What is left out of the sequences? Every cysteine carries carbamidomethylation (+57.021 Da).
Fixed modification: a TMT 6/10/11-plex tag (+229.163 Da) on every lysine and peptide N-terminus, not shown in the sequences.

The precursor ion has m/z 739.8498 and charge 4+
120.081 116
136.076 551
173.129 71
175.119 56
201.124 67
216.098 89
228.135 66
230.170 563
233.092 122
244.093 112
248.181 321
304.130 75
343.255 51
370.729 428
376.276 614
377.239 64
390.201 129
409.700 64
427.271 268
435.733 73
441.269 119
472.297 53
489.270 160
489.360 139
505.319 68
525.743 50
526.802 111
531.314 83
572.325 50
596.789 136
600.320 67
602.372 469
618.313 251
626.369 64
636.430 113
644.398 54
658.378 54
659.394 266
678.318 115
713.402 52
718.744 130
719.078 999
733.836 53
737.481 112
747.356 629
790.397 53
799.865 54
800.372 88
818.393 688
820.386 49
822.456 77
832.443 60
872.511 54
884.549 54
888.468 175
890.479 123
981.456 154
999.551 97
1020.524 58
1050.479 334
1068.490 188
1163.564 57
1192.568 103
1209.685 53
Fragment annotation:
818.39: b5
747.36: b4
376.28: y1
230.17: cleaved tag
136.08: immonium Y
602.37: y3
1050.48: b7-H2O
659.39: y4
618.31: b3
1068.49: b7
489.27: b2
981.46: b6
390.20: b1
244.09: internal NE
1192.57: y9-CH4SO
216.10: internal NE-CO
822.46: y5
173.13: internal SL-CO
505.32: y2
201.12: internal SL
228.14: internal LN
1020.52: y7-CH4SO
1163.56: b8-H2O
790.40: a5
Top candidate: CVEEAYSLLNEYGDDM(ox)YGPEK (secure)
PTMs: oxidation on M16; Elemental formula: C123[13C]8H196N26[15N]2O45S2; Cleavages seen: 12 of 20; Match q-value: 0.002; Order taken from the database: L8-M16

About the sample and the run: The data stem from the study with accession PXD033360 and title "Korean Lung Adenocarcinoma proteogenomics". Sample organism: Homo sapiens. Experimental condition: material: lung tissue; clinical group: never-smoker lung adenocarcinoma without EGFR or ALK alteration; extract: tryptic peptides, high-pH reversed-phase fraction, global proteome; fraction: 1. Proteins were proteolysed with trypsin. MS instrument: Q Exactive | fragmentation: HCD.